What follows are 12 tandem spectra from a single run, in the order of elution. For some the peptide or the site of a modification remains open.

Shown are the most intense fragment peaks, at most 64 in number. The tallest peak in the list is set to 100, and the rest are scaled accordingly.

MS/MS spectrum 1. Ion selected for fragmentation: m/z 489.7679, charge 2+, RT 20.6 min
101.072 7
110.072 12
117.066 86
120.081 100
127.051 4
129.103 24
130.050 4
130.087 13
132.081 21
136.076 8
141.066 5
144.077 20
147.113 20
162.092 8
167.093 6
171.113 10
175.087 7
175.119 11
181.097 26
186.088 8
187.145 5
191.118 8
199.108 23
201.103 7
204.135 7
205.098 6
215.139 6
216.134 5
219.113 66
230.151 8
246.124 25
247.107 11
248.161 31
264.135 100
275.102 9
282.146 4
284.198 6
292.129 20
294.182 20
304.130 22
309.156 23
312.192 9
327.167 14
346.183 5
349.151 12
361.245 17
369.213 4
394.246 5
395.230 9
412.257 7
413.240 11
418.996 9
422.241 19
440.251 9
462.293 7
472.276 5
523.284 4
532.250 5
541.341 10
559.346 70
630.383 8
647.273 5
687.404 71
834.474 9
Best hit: (cam)-SFGAPTITK
Reliability: likely
Competing matches: none in contention
Neutral mass: 977.521 Da
Matched peaks: 147.113 y1 | 248.161 y2 | 361.245 y3 | 462.293 y4 | 559.346 y5 | 630.383 y6 | 687.404 y7 | 834.474 y8 | 292.129 b2 | 349.151 b3 | 129.103 y1-H2O | 130.087 y1-NH3 | 230.151 y2-H2O | 541.341 y5-H2O | 117.066 a1 | 264.135 a2 | 171.113 internal-PT-CO | 181.097 internal-PT-H2O | 187.145 internal-TI-CO | 199.108 internal-PT | 205.098 internal-FG | 215.139 internal-TI | 294.182 internal-PTI-H2O | 312.192 internal-PTI | 327.167 internal-GAPT | 413.240 internal-PTIT | 120.081 imm(F)

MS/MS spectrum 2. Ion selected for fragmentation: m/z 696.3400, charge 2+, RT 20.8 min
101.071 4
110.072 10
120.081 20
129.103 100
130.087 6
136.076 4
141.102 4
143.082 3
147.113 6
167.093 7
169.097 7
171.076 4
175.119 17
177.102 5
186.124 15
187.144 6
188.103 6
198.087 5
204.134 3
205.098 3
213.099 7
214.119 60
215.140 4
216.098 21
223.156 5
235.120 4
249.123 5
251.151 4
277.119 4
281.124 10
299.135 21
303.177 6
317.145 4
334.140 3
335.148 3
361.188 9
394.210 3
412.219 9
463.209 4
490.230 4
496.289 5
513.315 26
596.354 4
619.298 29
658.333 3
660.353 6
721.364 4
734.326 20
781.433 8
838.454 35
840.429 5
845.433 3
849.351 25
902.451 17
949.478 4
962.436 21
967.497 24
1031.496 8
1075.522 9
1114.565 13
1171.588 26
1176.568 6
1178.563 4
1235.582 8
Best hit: (cam)-VGFEGGQM(ox)PLQR
Reliability: probable
Competing matches: none in contention
Monoisotopic mass: 1390.6663 Da; Matched intensity: 60%; Cleavages seen: 9 of 11; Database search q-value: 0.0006; Neutral mass: 1390.665 Da
Matched peaks: 175.119 y1 | 303.177 y2 | 513.315 y4 | 660.353 y5 | 845.433 y7 | 902.451 y8 | 1031.496 y9 | 1178.563 y10 | 1235.582 y11 | 214.119 b2 | 361.188 b3 | 490.230 b4 | 496.289 y4-NH3 | 596.354 y5-CH4SO | 781.433 y7-CH4SO | 838.454 y8-CH4SO | 967.497 y9-CH4SO | 1114.565 y10-CH4SO | 1171.588 y11-CH4SO | 129.103 a1 | 186.124 a2 | 177.102 internal-GF-CO | 205.098 internal-GF | 249.123 internal-FE-CO | 277.119 internal-FE | 334.140 internal-GFE | 101.071 imm(Q) | 120.081 imm(F)

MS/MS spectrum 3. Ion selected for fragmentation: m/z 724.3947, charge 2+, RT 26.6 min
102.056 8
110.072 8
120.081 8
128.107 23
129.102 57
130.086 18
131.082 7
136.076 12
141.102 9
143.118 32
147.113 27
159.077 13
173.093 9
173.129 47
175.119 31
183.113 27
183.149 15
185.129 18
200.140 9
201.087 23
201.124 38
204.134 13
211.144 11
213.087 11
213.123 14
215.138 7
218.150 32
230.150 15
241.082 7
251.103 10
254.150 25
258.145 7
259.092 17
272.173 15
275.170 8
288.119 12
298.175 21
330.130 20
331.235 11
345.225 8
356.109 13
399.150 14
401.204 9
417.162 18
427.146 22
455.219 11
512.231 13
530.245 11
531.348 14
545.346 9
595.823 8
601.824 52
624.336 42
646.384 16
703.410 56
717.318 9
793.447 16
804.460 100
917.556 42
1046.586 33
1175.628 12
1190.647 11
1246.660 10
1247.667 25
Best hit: LSAEEITGTTVAVR as its M+1 isotope
Reliability: confident
Competing matches: none in contention
Monoisotopic mass: 1445.7726 Da; Matched intensity: 42%; Cleavages seen: 10 of 13; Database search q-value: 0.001; Neutral mass: 1446.775 Da (M+1 peak)
Matched peaks: 175.119 y1 | 345.225 y3 | 545.346 y5 | 646.384 y6 | 703.410 y7 | 804.460 y8 | 1046.586 y10 | 1175.628 y11 | 1246.660 y12 | 201.124 b2 | 401.204 b4 | 530.245 b5 | 183.113 b2-H2O | 254.150 b3-H2O | 512.231 b5-H2O | 173.129 a2 | 288.119 internal-SAE | 330.130 internal-AEE | 417.162 internal-SAEE | 102.056 imm(E) | 1247.667 y12 13C

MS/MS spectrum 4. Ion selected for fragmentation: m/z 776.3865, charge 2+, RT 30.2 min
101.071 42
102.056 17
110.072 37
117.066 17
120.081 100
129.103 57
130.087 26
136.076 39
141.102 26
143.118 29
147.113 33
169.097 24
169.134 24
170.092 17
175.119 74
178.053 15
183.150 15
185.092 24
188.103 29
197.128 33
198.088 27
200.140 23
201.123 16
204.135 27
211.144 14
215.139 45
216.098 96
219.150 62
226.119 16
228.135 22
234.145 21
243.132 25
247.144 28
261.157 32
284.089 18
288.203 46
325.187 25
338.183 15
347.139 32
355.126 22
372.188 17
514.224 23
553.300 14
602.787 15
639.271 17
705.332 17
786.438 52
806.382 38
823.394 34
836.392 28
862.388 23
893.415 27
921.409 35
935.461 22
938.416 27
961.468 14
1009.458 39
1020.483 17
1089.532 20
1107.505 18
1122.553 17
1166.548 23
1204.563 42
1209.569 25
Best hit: VFTDSTDPLNIDSK
Reliability: unlikely
Competing matches: EIAAGFVTEENVDR as its M+2 isotope [unlikely]
The evidence is split between these peptides.
Neutral mass: 1550.758 Da
Matched peaks (top candidate): 147.113 y1 | 234.145 y2 | 786.438 y7 | 1089.532 y10 | 1204.563 y11 | 602.787 y11++ | 247.144 b2 | 129.103 y1-H2O | 130.087 y1-NH3 | 219.150 a2 | 325.187 internal-PLN | 553.300 internal-PLNID | 120.081 imm(F)

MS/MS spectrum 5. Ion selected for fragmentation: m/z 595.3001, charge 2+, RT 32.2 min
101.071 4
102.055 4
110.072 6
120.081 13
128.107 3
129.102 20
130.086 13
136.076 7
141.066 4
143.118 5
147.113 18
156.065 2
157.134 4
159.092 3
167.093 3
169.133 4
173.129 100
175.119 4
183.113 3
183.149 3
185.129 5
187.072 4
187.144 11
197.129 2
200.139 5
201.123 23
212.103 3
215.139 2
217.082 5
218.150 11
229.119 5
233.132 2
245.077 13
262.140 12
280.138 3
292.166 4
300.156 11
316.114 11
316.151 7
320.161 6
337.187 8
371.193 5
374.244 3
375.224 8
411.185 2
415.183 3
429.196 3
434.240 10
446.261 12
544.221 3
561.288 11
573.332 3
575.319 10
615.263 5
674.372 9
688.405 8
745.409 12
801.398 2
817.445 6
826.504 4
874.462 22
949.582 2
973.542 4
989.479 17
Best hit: SLDEALDALDK
Reliability: confident
Competing matches: none in contention
Monoisotopic mass: 1188.5874 Da; Matched intensity: 62%; Cleavages seen: 9 of 10; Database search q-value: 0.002; From protein: Glutamine synthetase (glnA, A0A291ILR8); Neutral mass: 1188.586 Da
Matched peaks: 147.113 y1 | 262.140 y2 | 375.224 y3 | 446.261 y4 | 561.288 y5 | 674.372 y6 | 745.409 y7 | 989.479 y9 | 201.123 b2 | 316.151 b3 | 129.102 y1-H2O | 130.086 y1-NH3 | 183.113 b2-H2O | 173.129 a2 | 157.134 internal-AL-CO | 185.129 internal-AL | 187.072 internal-DA | 217.082 internal-DE-CO | 229.119 internal-LD | 245.077 internal-DE | 300.156 internal-ALD | 316.114 internal-DEA | 371.193 internal-ALDA | 415.183 internal-DALD | 429.196 internal-LDEA | 102.055 imm(E)

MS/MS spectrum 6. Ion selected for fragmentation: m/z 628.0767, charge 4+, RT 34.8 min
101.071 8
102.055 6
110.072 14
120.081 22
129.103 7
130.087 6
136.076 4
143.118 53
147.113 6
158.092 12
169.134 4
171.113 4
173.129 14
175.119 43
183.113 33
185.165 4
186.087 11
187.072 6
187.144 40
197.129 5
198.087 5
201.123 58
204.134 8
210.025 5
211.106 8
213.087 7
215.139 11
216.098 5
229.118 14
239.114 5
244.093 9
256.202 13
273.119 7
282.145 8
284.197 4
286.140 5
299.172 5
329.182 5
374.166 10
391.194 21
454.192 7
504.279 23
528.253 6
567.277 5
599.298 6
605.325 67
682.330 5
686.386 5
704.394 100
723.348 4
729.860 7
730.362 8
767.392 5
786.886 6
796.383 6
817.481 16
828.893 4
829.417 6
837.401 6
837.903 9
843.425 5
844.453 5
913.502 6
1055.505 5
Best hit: EVADGIVHVHASFNNTIVTITDR as its M+1 isotope
Reliability: probable
Competing matches: none in contention
Monoisotopic mass: 2507.2769 Da; Matched intensity: 75%; Cleavages seen: 7 of 22; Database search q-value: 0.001; From protein: Small ribosomal subunit protein uS11 (rpsK, A0A177MTP8); Neutral mass: 2508.278 Da (M+1 peak)
Matched peaks: 175.119 y1 | 391.194 y3 | 504.279 y4 | 605.325 y5 | 704.394 y6 | 817.481 y7 | 229.118 b2 | 158.092 y1-NH3 | 273.119 y2-NH3 | 374.166 y3-NH3 | 686.386 y6-H2O | 211.106 b2-H2O | 282.145 b3-H2O | 454.192 b5-H2O | 567.277 b6-H2O | 729.860 b14-H2O++ | 786.886 b15-H2O++ | 837.401 b16-H2O++ | 837.903 b16-NH3++ | 102.055 a1 | 201.123 a2 | 143.118 internal-VA-CO | 171.113 internal-VA | 187.072 internal-AD | 187.144 internal-TI-CO | 197.129 internal-TI-H2O | 198.087 internal-NT-H2O | 215.139 internal-TI | 216.098 internal-NT | 244.093 internal-ADG | 286.140 internal-VAD | 329.182 internal-NTI | 110.072 imm(H) | 120.081 imm(F) | 730.362 b14-H2O++ 13C

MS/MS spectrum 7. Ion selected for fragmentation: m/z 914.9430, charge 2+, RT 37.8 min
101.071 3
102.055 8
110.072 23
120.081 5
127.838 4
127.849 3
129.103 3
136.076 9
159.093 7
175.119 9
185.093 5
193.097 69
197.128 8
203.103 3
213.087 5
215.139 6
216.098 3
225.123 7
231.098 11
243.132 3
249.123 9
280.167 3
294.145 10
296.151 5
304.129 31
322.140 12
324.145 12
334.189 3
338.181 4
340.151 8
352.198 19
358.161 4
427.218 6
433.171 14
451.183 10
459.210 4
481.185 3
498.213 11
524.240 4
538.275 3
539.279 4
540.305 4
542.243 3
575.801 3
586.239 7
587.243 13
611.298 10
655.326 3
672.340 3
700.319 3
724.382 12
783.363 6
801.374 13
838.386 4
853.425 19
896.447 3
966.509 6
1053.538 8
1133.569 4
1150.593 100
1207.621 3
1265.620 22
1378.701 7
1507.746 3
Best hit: (cam)-YTEIDPSIEIIC(cam)YR
Reliability: likely
Competing matches: none in contention
Neutral mass: 1827.871 Da
Matched peaks: 175.119 y1 | 338.181 y2 | 498.213 y3 | 611.298 y4 | 724.382 y5 | 853.425 y6 | 966.509 y7 | 1053.538 y8 | 1150.593 y9 | 575.801 y9++ | 1265.620 y10 | 1378.701 y11 | 1507.746 y12 | 322.140 b2 | 451.183 b3 | 481.185 y3-NH3 | 1133.569 y9-NH3 | 304.129 b2-H2O | 433.171 b3-H2O | 193.097 a1 | 294.145 a2 | 185.093 internal-PS | 203.103 internal-TE-CO | 213.087 internal-DP | 215.139 internal-EI-CO | 225.123 internal-EI-H2O | 231.098 internal-TE | 243.132 internal-EI | 340.151 internal-EID-H2O | 358.161 internal-EID | 427.218 internal-PSIE | 459.210 internal-TEID | 540.305 internal-PSIEI | 102.055 imm(E) | 136.076 imm(Y)

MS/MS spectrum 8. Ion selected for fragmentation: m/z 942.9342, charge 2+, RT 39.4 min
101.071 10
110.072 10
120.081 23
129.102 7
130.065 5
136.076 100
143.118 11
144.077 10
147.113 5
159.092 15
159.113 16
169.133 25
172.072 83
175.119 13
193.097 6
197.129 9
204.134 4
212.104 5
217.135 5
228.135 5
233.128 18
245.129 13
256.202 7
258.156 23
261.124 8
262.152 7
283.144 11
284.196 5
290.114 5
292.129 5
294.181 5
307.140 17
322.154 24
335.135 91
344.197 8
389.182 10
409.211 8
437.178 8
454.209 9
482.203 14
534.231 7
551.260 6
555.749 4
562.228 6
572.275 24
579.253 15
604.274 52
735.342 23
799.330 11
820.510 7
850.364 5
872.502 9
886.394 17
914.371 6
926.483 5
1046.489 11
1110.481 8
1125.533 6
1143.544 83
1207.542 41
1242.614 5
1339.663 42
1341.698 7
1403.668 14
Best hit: (cam)-GGYFPVPPVDSFQDM(ox)R
Reliability: likely
Competing matches: none in contention
Neutral mass: 1883.854 Da
Matched peaks: 175.119 y1 | 322.154 y2 | 437.178 y3 | 799.330 y6 | 914.371 y7 | 1110.481 y9 | 555.749 y9++ | 1207.542 y10 | 604.274 y10++ | 1403.668 y12 | 172.072 b2 | 335.135 b3 | 482.203 b4 | 579.253 b5 | 258.156 y2-CH4SO | 735.342 y6-CH4SO | 850.364 y7-CH4SO | 1046.489 y9-CH4SO | 1143.544 y10-CH4SO | 572.275 y10-CH4SO++ | 1242.614 y11-CH4SO | 1339.663 y12-CH4SO | 144.077 a2 | 307.140 a3 | 454.209 a4 | 551.260 a5 | 169.133 internal-PV-CO | 197.129 internal-PV | 217.135 internal-FP-CO | 245.129 internal-FP | 294.181 internal-PVP | 344.197 internal-FPV | 409.211 internal-PPVD | 101.071 imm(Q) | 120.081 imm(F) | 136.076 imm(Y)

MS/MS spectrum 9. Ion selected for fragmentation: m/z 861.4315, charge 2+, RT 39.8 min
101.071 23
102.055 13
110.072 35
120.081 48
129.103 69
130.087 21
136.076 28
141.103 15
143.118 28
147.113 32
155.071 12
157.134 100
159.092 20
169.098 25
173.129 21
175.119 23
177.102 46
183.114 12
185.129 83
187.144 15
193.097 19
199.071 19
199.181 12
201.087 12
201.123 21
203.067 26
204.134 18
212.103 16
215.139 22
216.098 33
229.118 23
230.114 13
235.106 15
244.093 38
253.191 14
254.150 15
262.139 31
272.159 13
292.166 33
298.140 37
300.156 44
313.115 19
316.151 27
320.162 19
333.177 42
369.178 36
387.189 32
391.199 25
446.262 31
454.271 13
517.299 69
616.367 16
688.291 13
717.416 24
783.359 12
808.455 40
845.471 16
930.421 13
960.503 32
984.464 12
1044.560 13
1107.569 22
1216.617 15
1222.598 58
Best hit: ALDSLDFDQTVALADK
Reliability: confident
Competing matches: none in contention
Monoisotopic mass: 1720.8519 Da; Matched intensity: 62%; Cleavages seen: 14 of 15; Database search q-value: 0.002; Neutral mass: 1720.848 Da
Matched peaks: 147.113 y1 | 262.139 y2 | 333.177 y3 | 446.262 y4 | 517.299 y5 | 616.367 y6 | 717.416 y7 | 845.471 y8 | 960.503 y9 | 1107.569 y10 | 1222.598 y11 | 185.129 b2 | 300.156 b3 | 387.189 b4 | 129.103 y1-H2O | 130.087 y1-NH3 | 316.151 y3-NH3 | 369.178 b4-H2O | 157.134 a2 | 272.159 a3 | 173.129 internal-SL-CO | 183.114 internal-SL-H2O | 201.123 internal-SL | 203.067 internal-DS | 212.103 internal-QT-H2O | 216.098 internal-DQ-CO | 229.118 internal-LD | 230.114 internal-QT | 244.093 internal-DQ | 101.071 imm(Q) | 120.081 imm(F)

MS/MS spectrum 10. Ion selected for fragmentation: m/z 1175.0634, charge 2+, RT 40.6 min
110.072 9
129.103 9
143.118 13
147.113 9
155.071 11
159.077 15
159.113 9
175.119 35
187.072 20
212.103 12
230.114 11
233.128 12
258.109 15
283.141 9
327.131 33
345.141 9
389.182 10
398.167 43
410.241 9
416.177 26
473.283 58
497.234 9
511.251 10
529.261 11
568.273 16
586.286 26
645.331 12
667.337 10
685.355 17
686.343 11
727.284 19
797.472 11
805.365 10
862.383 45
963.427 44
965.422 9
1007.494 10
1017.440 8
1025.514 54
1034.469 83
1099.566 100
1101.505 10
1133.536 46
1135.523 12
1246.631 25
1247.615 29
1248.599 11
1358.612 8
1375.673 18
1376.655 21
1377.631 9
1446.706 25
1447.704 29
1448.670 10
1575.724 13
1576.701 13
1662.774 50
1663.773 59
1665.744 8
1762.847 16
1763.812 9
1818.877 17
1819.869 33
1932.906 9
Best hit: DAASALGVSEAELVATGC(cam)GDNAIR as its M+2 isotope
Reliability: confident
Competing matches: none in contention
Monoisotopic mass: 2346.1122 Da; Matched intensity: 63%; Cleavages seen: 18 of 23; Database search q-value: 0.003; Neutral mass: 2348.112 Da (M+2 peak)
Matched peaks: 175.119 y1 | 473.283 y4 | 645.331 y6 | 805.365 y7 | 862.383 y8 | 963.427 y9 | 1034.469 y10 | 1133.536 y11 | 1246.631 y12 | 1375.673 y13 | 1446.706 y14 | 1662.774 y16 | 1818.877 y18 | 187.072 b2 | 258.109 b3 | 345.141 b4 | 416.177 b5 | 529.261 b6 | 586.286 b7 | 685.355 b8 | 1101.505 b12 | 1017.440 y10-NH3 | 327.131 b4-H2O | 398.167 b5-H2O | 511.251 b6-H2O | 568.273 b7-H2O | 667.337 b8-H2O | 159.077 a2 | 230.114 a3 | 1447.704 y14 13C | 1663.773 y16 13C | 1819.869 y18 13C

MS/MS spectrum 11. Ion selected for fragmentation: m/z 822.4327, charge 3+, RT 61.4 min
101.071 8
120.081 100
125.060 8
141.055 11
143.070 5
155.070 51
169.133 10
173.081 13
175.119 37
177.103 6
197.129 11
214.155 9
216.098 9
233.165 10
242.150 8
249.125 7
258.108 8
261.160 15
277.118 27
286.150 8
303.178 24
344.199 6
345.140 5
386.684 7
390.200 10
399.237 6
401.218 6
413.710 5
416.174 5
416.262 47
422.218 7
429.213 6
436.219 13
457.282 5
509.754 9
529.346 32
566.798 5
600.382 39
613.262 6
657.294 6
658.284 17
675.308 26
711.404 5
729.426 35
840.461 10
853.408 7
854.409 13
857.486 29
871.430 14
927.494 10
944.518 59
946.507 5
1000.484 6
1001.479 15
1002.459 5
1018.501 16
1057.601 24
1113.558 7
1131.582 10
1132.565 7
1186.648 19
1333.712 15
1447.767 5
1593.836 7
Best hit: QLGFDNPVFLFELSQEAILQR as its M+1 isotope
Reliability: confident
Competing matches: none in contention
Monoisotopic mass: 2463.2798 Da; Matched intensity: 79%; Cleavages seen: 15 of 20; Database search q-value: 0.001; From protein: Phenylalanine--tRNA ligase beta subunit (pheT, A0A291IIH5); Neutral mass: 2464.276 Da (M+1 peak)
Matched peaks: 175.119 y1 | 303.178 y2 | 416.262 y3 | 529.346 y4 | 600.382 y5 | 729.426 y6 | 857.486 y7 | 944.518 y8 | 1057.601 y9 | 1186.648 y10 | 1333.712 y11 | 242.150 b2 | 675.308 b6 | 871.430 b8 | 1018.501 b9 | 1131.582 b10 | 286.150 y2-NH3 | 399.237 y3-NH3 | 840.461 y7-NH3 | 927.494 y8-NH3 | 429.213 b4-NH3 | 657.294 b6-H2O | 658.284 b6-NH3 | 854.409 b8-NH3 | 1000.484 b9-H2O | 1001.479 b9-NH3 | 101.071 a1 | 214.155 a2 | 169.133 internal-PV-CO | 197.129 internal-PV | 216.098 internal-SQ | 233.165 internal-FL-CO | 249.125 internal-FE-CO | 258.108 internal-QE | 261.160 internal-FL | 277.118 internal-FE | 344.199 internal-PVF | 345.140 internal-SQE | 390.200 internal-LFE | 457.282 internal-PVFL | 120.081 imm(F)

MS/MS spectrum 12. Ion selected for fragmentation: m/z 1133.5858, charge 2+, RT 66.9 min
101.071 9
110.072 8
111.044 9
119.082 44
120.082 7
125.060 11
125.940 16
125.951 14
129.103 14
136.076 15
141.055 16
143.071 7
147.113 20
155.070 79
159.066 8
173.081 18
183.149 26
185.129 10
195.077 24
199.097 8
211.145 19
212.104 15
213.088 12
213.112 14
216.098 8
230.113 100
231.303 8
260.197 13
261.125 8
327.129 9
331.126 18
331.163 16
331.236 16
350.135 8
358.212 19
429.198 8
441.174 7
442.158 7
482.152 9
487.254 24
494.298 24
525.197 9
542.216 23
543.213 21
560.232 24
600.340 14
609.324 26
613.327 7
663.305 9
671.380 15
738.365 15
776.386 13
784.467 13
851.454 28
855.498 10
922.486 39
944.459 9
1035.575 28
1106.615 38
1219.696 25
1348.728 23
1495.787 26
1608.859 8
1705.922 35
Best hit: TQTNDPLFELALALEDYALK as its M+1 isotope
Reliability: confident
Competing matches: none in contention
Monoisotopic mass: 2264.1576 Da; Matched intensity: 67%; Cleavages seen: 16 of 19; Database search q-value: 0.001; From protein: Citrate synthase (gltA, A0AA91DCN5); Neutral mass: 2265.157 Da (M+1 peak)
Matched peaks: 147.113 y1 | 260.197 y2 | 331.236 y3 | 494.298 y4 | 609.324 y5 | 738.365 y6 | 851.454 y7 | 922.486 y8 | 1035.575 y9 | 1106.615 y10 | 1219.696 y11 | 1348.728 y12 | 1495.787 y13 | 1705.922 y15 | 230.113 b2 | 331.163 b3 | 560.232 b5 | 129.103 y1-H2O | 212.104 b2-H2O | 213.088 b2-NH3 | 542.216 b5-H2O | 543.213 b5-NH3 | 183.149 internal-PL-CO | 185.129 internal-LA | 211.145 internal-PL | 216.098 internal-TN | 327.129 internal-NDP | 331.126 internal-TND | 350.135 internal-DYA | 358.212 internal-PLF | 429.198 internal-ALED | 487.254 internal-PLFE | 600.340 internal-PLFEL | 671.380 internal-PLFELA | 101.071 imm(Q) | 120.082 imm(F) | 136.076 imm(Y)

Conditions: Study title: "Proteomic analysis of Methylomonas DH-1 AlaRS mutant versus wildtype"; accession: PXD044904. Sample origin: Methylomonas sp. Experimental condition: strain: DH-1; material: cells; medium: nitrate mineral salts medium with 20% methane. Cleavage enzyme: trypsin. Recorded with HCD fragmentation (instrument: Q Exactive Plus).